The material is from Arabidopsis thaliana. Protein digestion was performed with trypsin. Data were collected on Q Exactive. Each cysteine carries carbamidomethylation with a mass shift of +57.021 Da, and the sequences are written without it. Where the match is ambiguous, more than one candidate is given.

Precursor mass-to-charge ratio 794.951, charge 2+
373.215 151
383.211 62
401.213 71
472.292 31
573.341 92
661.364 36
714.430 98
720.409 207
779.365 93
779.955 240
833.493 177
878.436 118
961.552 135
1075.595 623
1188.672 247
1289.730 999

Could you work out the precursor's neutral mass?
Result 1587.887 Da; calc: (m/z − 1.00728) × 2.

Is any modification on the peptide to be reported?
None to report.

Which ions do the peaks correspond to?
373.215: y(3)
472.292: y(4)
573.341: y(5)
720.409: y(6)
833.493: y(7)
961.552: y(8)
1075.595: y(9)
1188.672: y(10)
1289.730: y(11)
383.211: b(3)-H2O

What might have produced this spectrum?
WITINQLFTVPTR (0.99)

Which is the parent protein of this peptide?
Myrosinase 2 (TGG2, Q9C5C2), residues 212 to 224; the same sequence is also encoded elsewhere (other genes: 4).

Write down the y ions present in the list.
y3, y4, y5, y6, y7, y8, y9, y10 and y11.

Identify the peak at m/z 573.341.
For m/z 573.341, the assignment is y(5): the last 5 residues (TVPTR), charge 1+.